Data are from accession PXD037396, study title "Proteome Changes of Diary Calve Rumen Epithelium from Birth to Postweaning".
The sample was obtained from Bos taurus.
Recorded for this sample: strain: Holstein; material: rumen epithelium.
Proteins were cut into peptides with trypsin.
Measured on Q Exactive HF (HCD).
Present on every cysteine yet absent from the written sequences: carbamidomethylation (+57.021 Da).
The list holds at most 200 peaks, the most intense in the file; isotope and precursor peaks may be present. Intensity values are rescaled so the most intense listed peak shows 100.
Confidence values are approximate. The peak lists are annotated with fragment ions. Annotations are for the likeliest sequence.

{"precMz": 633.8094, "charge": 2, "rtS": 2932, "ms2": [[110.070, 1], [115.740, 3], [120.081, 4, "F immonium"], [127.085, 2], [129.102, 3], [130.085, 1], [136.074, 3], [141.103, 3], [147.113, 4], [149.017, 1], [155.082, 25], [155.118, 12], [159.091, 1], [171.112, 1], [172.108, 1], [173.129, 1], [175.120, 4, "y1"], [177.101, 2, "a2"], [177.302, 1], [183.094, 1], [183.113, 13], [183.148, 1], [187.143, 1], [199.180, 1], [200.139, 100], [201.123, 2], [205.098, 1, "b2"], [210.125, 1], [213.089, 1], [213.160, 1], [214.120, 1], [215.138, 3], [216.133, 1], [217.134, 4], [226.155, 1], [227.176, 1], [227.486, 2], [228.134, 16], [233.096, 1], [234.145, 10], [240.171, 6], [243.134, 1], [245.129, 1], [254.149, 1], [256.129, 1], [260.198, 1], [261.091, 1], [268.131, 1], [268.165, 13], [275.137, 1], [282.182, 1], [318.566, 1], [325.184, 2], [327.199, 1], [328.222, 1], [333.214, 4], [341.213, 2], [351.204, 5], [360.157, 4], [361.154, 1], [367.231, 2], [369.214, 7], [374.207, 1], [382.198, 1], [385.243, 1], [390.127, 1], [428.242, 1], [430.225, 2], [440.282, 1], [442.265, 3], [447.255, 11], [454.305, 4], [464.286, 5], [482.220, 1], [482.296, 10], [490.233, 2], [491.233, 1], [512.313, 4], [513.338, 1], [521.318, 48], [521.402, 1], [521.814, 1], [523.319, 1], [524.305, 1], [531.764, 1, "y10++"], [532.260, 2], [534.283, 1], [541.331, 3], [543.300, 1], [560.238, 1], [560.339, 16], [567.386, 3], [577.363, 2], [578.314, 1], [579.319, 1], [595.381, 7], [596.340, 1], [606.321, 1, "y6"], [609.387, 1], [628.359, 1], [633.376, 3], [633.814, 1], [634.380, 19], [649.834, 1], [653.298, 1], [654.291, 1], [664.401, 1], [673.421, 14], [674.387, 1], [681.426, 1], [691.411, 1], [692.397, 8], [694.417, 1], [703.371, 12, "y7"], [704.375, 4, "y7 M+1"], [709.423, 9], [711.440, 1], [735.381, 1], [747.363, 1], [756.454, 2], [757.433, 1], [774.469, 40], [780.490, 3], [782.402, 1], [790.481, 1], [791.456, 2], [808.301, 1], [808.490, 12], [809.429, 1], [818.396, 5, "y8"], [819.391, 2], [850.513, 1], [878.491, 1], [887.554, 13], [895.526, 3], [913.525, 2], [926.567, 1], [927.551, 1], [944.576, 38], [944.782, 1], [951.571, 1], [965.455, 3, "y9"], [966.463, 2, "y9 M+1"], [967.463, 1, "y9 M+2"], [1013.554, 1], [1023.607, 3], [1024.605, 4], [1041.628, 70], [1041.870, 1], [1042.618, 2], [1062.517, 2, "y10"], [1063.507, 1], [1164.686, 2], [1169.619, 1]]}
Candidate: GFPFDPLSSGSR
Chance of being right: 90%
Mods: none | Monoisotopic mass: 1265.6041 Da | Mass error: +0.2 ppm | Cleavages seen: 6 of 11 | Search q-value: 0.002 | Protein match: Palmitoyltransferase ZDHHC5 (ZDHHC5, E1BLT8) | Order not fixed by the main ion series: G1-F2, L7-S11